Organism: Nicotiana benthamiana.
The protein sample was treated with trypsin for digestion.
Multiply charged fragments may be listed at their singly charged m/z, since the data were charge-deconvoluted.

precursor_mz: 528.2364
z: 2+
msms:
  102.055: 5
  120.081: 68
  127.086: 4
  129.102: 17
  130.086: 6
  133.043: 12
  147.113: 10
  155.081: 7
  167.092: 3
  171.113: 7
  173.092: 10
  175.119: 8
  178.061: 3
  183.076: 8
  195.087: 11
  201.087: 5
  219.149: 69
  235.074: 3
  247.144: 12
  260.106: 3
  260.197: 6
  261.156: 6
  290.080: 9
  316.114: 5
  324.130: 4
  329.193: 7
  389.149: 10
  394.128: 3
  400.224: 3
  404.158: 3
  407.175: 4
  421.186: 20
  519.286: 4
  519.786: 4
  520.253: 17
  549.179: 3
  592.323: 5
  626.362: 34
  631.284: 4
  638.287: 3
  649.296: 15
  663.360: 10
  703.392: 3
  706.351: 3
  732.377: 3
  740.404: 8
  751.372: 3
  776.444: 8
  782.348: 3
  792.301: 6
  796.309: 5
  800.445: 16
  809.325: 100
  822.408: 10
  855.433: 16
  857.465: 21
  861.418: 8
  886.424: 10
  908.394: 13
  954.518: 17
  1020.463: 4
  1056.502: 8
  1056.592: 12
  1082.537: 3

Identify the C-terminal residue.
It is lysine (K).

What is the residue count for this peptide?
Length: 8 residues.

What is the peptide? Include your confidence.
FVC(+57.02)EVC(+57.02)NK 99%

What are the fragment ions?
  147.113 y1
  261.156 y2
  421.186 y3
  520.253 y4
  649.296 y5
  809.325 y6
  908.394 y7
  247.144 b2
  407.175 b3
  129.102 y1-H2O
  130.086 y1-NH3
  404.158 y3-NH3
  631.284 y5-H2O
  792.301 y6-NH3
  219.149 a2
  260.106 internal-VC(+57.02)
  290.080 internal-C(+57.02)E
  389.149 internal-VC(+57.02)E
  549.179 internal-C(+57.02)EVC(+57.02)
  102.055 imm(E)
  120.081 imm(F)
  133.043 imm(C(cam))

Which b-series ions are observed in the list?
b2 and b3.